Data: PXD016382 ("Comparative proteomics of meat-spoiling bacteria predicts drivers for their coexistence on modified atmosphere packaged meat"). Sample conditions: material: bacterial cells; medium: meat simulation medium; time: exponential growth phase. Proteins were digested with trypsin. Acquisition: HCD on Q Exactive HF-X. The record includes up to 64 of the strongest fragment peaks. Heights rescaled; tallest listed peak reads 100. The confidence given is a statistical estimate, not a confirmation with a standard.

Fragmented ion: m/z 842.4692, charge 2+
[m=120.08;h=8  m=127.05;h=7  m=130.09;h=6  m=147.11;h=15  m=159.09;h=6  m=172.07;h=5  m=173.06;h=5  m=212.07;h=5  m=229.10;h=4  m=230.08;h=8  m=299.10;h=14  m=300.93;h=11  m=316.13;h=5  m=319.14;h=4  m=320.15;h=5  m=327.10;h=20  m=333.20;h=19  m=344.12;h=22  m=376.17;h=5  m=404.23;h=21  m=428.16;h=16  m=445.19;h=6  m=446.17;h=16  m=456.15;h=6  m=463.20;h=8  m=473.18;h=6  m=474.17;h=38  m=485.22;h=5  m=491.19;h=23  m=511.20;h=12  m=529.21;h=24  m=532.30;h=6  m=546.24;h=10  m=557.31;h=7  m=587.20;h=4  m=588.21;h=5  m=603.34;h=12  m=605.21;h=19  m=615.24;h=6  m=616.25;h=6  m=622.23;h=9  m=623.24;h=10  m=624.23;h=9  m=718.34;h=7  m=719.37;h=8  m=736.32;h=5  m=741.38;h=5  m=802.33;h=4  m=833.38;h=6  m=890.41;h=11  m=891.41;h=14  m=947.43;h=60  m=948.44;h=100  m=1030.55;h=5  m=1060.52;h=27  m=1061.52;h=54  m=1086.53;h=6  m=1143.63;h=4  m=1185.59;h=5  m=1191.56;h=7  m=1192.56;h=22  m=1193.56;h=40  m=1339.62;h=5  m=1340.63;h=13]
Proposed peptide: VINDVLTLQMPNQAK - fairly high
Mods: none
Matched intensity: 4%
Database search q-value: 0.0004
Source protein: Bifunctional metallophosphatase/5'-nucleotidase (KII88_00595, A0AB35FWY4)
Location: 231-245
Residues the ladder does not order: V1-V5, T7-M10, P11-A14
Peak labels:
147.11,y1
557.31,y5
130.09,y1-NH3
1030.55,y9
1143.63,y10